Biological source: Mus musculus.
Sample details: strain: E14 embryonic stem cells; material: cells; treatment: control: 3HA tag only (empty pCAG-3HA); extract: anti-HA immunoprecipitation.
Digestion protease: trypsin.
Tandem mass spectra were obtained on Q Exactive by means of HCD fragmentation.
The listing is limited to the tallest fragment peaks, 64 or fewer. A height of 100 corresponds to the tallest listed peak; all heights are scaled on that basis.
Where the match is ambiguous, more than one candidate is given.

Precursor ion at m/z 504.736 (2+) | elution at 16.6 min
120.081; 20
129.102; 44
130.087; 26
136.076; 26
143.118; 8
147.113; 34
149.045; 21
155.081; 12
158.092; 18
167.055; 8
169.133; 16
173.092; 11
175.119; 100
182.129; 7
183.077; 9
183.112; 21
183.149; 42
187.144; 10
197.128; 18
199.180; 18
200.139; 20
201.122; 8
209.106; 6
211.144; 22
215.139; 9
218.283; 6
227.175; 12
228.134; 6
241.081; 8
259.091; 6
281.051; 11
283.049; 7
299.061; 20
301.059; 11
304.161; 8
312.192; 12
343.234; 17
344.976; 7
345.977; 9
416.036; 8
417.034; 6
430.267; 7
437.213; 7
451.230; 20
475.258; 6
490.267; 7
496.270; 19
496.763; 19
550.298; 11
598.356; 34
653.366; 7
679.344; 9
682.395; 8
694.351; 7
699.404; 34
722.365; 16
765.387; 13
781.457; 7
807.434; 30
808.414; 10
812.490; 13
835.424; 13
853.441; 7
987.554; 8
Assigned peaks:
175.119,y1 +R
304.161,y2 +E
451.230,y3 +F
550.298,y4 +V
679.344,y5 +E
158.092,y1-NH3
183.077,b2-H2O
173.092,a2
120.081,Imm-F
First choice: EAEEVFER
Confidence in the match: 0.98
Share of listed intensity explained: 21%
Bonds covered: 5 of 7
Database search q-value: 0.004
Protein: Telomeric repeat-binding factor 1 (Terf1, P70371)
Probable second peptide in the scan: VPITPASPVK (2+, m/z 504.81): y1 147.113, b2 197.128, y3 343.234, y4 430.267, y6 598.356, y7 699.404, y8 812.490